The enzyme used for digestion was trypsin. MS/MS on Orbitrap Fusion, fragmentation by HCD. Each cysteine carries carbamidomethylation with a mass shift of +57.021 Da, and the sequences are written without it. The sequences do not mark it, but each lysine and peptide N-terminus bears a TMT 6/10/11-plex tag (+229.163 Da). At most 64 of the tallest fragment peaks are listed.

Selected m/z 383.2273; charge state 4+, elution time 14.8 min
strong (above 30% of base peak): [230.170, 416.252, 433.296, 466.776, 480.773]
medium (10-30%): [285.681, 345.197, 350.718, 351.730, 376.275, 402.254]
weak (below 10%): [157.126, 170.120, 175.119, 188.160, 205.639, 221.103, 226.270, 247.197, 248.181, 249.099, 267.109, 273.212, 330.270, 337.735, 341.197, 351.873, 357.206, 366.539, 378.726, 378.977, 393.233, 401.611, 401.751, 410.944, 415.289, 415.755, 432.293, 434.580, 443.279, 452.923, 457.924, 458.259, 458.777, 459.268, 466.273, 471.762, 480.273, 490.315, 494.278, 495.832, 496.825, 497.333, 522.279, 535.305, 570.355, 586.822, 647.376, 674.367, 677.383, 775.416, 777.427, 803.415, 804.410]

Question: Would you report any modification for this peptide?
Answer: No, nothing to report.

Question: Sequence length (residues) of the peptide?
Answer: Peptide length = 7 residues.

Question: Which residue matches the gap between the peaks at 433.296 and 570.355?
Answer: gap=137.059; residue=histidine (H); residue mass=137.059

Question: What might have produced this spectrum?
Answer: DKEEHGK
Posterior probability: 99%

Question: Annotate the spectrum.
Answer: 433.296 -> y2, 480.773 -> b4^2, 230.170 -> cleaved tag, 416.252 -> b3^2, 376.275 -> y1, 285.681 -> y3^2, 351.730 -> b2^2, 345.197 -> b1, 570.355 -> y3, 366.539 -> b5^3, 341.197 -> y4-18^2, 249.099 -> internal EH-18, 471.762 -> b4-18^2, 378.977 -> precursor-18^4 M+1, 267.109 -> internal EH, 415.289 -> y2-18, 378.726 -> precursor-18^4